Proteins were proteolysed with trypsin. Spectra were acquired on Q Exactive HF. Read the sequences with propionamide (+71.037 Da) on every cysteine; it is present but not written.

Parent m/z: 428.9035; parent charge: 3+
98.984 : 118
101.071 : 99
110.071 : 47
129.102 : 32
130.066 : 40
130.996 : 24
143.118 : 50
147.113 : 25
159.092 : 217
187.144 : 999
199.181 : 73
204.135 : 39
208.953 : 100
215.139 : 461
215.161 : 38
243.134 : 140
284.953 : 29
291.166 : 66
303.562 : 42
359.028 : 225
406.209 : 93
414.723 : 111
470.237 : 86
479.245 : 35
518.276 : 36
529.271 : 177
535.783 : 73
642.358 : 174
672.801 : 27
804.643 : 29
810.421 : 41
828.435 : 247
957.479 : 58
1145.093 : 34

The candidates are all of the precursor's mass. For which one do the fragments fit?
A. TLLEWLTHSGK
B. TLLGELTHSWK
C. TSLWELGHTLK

A, i.e. TLLEWLTHSGK.

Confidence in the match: near certain
Ions assigned: imm H (110.071), y1-H2O (129.102), y1 (147.113), imm W (159.092), a2 (187.144), y2 (204.135), b2 (215.139), int. LE (243.134), y3 (291.166), y7-NH3^2 (406.209), y7^2 (414.723), y8-H2O^2 (470.237), y8^2 (479.245), y5 (529.271), y9^2 (535.783), y6 (642.358), y7-H2O (810.421), y7 (828.435), y8 (957.479)